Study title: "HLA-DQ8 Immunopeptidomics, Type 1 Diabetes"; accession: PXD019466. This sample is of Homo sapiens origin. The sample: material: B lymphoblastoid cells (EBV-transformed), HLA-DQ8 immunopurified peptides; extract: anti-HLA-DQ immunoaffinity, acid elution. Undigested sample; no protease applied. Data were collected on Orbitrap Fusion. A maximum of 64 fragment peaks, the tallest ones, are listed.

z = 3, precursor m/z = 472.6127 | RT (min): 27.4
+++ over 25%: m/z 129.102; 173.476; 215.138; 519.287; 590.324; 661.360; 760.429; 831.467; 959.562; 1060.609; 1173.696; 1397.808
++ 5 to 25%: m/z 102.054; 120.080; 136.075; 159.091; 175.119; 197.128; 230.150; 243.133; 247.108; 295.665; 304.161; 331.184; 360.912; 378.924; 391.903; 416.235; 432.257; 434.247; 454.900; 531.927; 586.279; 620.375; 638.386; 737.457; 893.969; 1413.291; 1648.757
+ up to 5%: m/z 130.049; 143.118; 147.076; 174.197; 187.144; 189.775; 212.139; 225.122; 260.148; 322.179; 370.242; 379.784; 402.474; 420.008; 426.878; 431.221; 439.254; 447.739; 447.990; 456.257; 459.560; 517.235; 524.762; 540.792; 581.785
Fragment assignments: 175.12 = y1 | 304.16 = y2 | 432.26 = y3 | 519.29 = y4 | 260.15 = y4++ | 590.32 = y5 | 295.67 = y5++ | 661.36 = y6 | 331.18 = y6++ | 760.43 = y7 | 831.47 = y8 | 416.24 = y8++ | 959.56 = y9 | 1060.61 = y10 | 1173.70 = y11 | 391.90 = y11+++ | 243.13 = b2 | 322.18 = y6-H2O++ | 225.12 = b2-H2O | 439.25 = b4-H2O | 638.39 = b6-H2O | 737.46 = b7-H2O | 102.05 = a1 | 215.14 = a2 | 212.14 = internal TK-H2O | 230.15 = internal TK | 370.24 = internal KAVA
ID: ELITKAVAASKER
ID confidence: 0.99
Precursor mass error: +1.3 ppm | Cleavages seen: 11 of 12 | Precursor neutral mass: 1414.816 Da